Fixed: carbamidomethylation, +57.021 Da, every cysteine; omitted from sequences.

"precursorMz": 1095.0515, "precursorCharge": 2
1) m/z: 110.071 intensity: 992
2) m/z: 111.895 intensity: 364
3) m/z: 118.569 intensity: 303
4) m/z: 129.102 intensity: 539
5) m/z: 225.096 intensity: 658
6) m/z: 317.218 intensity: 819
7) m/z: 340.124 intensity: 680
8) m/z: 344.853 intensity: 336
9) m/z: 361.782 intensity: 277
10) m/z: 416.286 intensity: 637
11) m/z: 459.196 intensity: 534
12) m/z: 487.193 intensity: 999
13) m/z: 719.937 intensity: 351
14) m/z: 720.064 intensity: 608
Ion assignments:
y3	317.22
y4	416.29
b2	225.10
b3	340.12
b4	487.19
y1-H2O	129.10
a4	459.20
immonium H	110.07
Proposed peptide: HSDFPGSNNGTGLFQTIVGLK 90%
Modified residues: none
Chemical formula: C97H149N27O31
Calculated mass: 2188.0913 Da
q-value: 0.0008
Protein match: Phosphoribulokinase (LOC100837995, I1ICV8)
Position in protein: 362-382
Measured neutral mass: 2188.088 Da

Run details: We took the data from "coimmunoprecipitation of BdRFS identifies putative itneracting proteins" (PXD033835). Sample origin: Brachypodium distachyon. Sample conditions: material: leaf; health: healthy; extract: co-immunoprecipitation eluate, in-gel trypsin digest. Peptides were generated by digestion with trypsin. Instrument: Q Exactive HF. These are deconvoluted peaks, so an ion of higher charge, the precursor included, can appear at its 1+ m/z.